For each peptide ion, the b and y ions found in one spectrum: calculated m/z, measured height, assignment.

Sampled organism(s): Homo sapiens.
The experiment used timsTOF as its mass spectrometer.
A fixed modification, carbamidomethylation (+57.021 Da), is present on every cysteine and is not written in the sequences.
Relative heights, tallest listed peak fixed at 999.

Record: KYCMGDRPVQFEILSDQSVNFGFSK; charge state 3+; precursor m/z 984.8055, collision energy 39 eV
381.213 <999> [y3]
699.346 <963> [y6]
756.342 <481> [b12²⁺]
798.414 <409> [y7]
812.884 <891> [b13²⁺]
869.426 <903> [b14²⁺]
1013.505 <806> [y9]
1128.532 <337> [y10]
1215.564 <144> [y11]

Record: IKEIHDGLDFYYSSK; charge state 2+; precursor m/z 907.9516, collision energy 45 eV
234.145 <413> [y2]
242.186 <615> [b2]
371.229 <480> [b3]
484.240 <538> [y4]
484.313 <346> [b4]
621.372 <480> [b5]
647.304 <567> [y5]
736.399 <230> [b6]
793.420 <999> [b7]
794.372 <442> [y6]
906.504 <86> [b8]
909.399 <125> [y7]
1021.531 <663> [b9]
1079.504 <451> [y9]
1168.600 <86> [b10]
1194.531 <855> [y10]
1331.590 <365> [y11]
1494.726 <96> [b12]

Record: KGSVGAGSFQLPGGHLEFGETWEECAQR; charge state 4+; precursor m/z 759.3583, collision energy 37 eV
460.235 <823> [b10²⁺]
500.283 <461> [b6]
534.245 <724> [y4]
557.304 <790> [b7]
565.304 <121> [b12²⁺]
663.288 <593> [y5]
792.331 <340> [y6]
913.963 <779> [b19²⁺]
919.463 <439> [b10]
978.410 <296> [y7]
978.484 <999> [b20²⁺]
1001.939 <395> [y17²⁺]
1032.547 <856> [b11]
1079.458 <768> [y8]
1122.048 <110> [b22²⁺]
1243.643 <494> [b14]
1265.521 <560> [y10]

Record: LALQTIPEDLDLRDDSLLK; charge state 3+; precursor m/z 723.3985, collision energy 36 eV
185.128 <114> [b2]
260.197 <179> [y2]
298.213 <130> [b3]
373.281 <78> [y3]
426.271 <180> [b4]
460.313 <182> [y4]
480.280 <197> [y8²⁺]
527.319 <130> [b5]
575.340 <153> [y5]
594.335 <314> [y10²⁺]
640.403 <96> [b6]
651.849 <182> [y11²⁺]
690.367 <115> [y6]
716.370 <79> [y12²⁺]
764.896 <999> [y13²⁺]
821.438 <417> [y14²⁺]
846.468 <16> [y7]
871.962 <472> [y15²⁺]
935.991 <155> [y16²⁺]
959.552 <67> [y8]
992.534 <151> [y17²⁺]
1028.052 <151> [y18²⁺]
1074.579 <157> [y9]
1187.663 <139> [y10]
1528.785 <103> [y13]

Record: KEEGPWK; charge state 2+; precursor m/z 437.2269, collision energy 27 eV
333.192 <874> [y2]
487.266 <999> [y4]
541.262 <976> [b5]
616.309 <659> [y5]
727.341 <885> [b6]
745.352 <375> [y6]

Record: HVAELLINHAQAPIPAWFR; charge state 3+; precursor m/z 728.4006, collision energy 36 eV
237.135 <463> [b2]
308.172 <434> [b3]
437.214 <405> [b4]
508.267 <290> [y3]
514.288 <396> [b9²⁺]
549.806 <367> [b10²⁺]
550.298 <676> [b5]
579.304 <459> [y4]
613.836 <410> [b11²⁺]
647.346 <463> [y11²⁺]
649.354 <999> [b12²⁺]
663.382 <227> [b6]
676.357 <396> [y5]
704.368 <555> [y12²⁺]
754.423 <425> [b14²⁺]
760.910 <227> [y13²⁺]
776.466 <222> [b7]
789.441 <183> [y6]
817.452 <232> [y14²⁺]
873.994 <454> [y15²⁺]
886.493 <386> [y7]
890.509 <526> [b8]
938.515 <405> [y16²⁺]
957.531 <290> [y8]
974.034 <372> [y17²⁺]
1023.568 <343> [y18²⁺]
1085.589 <111> [y9]
1156.626 <227> [y10]
1293.685 <87> [y11]
1520.812 <396> [y13]

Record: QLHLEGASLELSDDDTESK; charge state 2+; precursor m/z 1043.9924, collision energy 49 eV
379.209 <653> [b3]
464.235 <786> [y4]
492.293 <999> [b4]
621.336 <533> [b5]
809.316 <373> [y7]
836.426 <440> [b8]
896.348 <786> [y8]
1009.432 <200> [y9]
1078.553 <613> [b10]
1338.591 <653> [y12]
1595.692 <559> [y15]

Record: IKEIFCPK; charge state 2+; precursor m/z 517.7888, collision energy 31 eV
244.166 <188> [y2]
371.229 <480> [b3]
404.196 <276> [y3]
484.313 <270> [b4]
551.265 <817> [y4]
631.381 <596> [b5]
664.349 <370> [y5]
791.412 <591> [b6]
793.391 <999> [y6]
921.486 <276> [y7]

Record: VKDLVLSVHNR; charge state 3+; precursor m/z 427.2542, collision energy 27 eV
213.614 <455> [y3²⁺]
289.162 <549> [y2]
306.664 <382> [y5²⁺]
343.198 <434> [b3]
363.206 <439> [y6²⁺]
426.221 <696> [y3]
456.282 <361> [b4]
525.289 <434> [y4]
553.322 <350> [b10²⁺]
555.350 <277> [b5]
590.844 <434> [y10²⁺]
612.321 <466> [y5]
668.434 <345> [b6]
725.405 <999> [y6]
755.466 <356> [b7]
824.474 <899> [y7]
937.558 <47> [y8]
1052.585 <199> [y9]

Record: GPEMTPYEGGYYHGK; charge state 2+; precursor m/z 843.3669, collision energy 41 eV
341.193 <807> [y3]
415.165 <739> [b4]
504.257 <657> [y4]
516.212 <725> [b5]
781.363 <123> [y7]
905.371 <999> [b8]
910.405 <890> [y8]
1073.469 <534> [y9]
1170.521 <479> [y10]
1271.569 <315> [y11]

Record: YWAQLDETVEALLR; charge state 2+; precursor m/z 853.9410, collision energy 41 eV
288.203 <374> [y2]
350.150 <999> [b2]
401.287 <442> [y3]
421.187 <839> [b3]
472.324 <343> [y4]
549.246 <488> [b4]
601.367 <305> [y5]
662.330 <214> [b5]
700.435 <343> [y6]
801.483 <480> [y7]
930.525 <435> [y8]
1007.447 <671> [b8]
1045.552 <633> [y9]
1158.636 <343> [y10]
1286.695 <351> [y11]
1357.732 <404> [y12]

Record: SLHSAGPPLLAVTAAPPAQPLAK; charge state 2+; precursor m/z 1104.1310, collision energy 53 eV
425.214 <918> [b4]
428.287 <338> [y4]
496.251 <162> [b5]
553.273 <999> [b6]
650.326 <378> [b7]
724.435 <580> [y7]
821.488 <783> [y8]
892.525 <270> [y9]
973.547 <607> [b10]
1044.584 <648> [b11]
1064.610 <283> [y11]
1143.652 <716> [b12]
1163.678 <149> [y12]
1234.715 <122> [y13]
1244.700 <338> [b13]
1654.989 <310> [y17]

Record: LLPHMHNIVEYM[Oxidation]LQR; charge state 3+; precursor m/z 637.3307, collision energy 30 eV
363.684 <363> [y5²⁺]
416.262 <429> [y3]
422.218 <297> [b7²⁺]
477.739 <504> [y7²⁺]
478.760 <221> [b8²⁺]
534.281 <179> [y8²⁺]
563.297 <221> [y4]
592.816 <523> [b10²⁺]
726.360 <603> [y5]
842.408 <999> [y13²⁺]
843.429 <283> [b7]
855.403 <250> [y6]
868.437 <283> [b14²⁺]
954.471 <363> [y7]
956.513 <217> [b8]
1181.598 <42> [y9]

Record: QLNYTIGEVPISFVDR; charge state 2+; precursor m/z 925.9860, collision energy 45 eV
242.150 <111> [b2]
290.146 <83> [y2]
356.193 <198> [b3]
389.214 <57> [y3]
519.256 <276> [b4]
536.283 <151> [y4]
620.304 <156> [b5]
623.315 <361> [y5]
733.388 <90> [b6]
736.399 <203> [y6]
790.409 <128> [b7]
833.452 <999> [y7]
919.452 <99> [b8]
932.520 <269> [y8]
1018.520 <201> [b9]
1061.563 <165> [y9]
1115.573 <239> [b10]
1118.584 <411> [y10]
1231.668 <94> [y11]
1332.716 <106> [y12]
1495.779 <73> [y13]
1609.822 <61> [y14]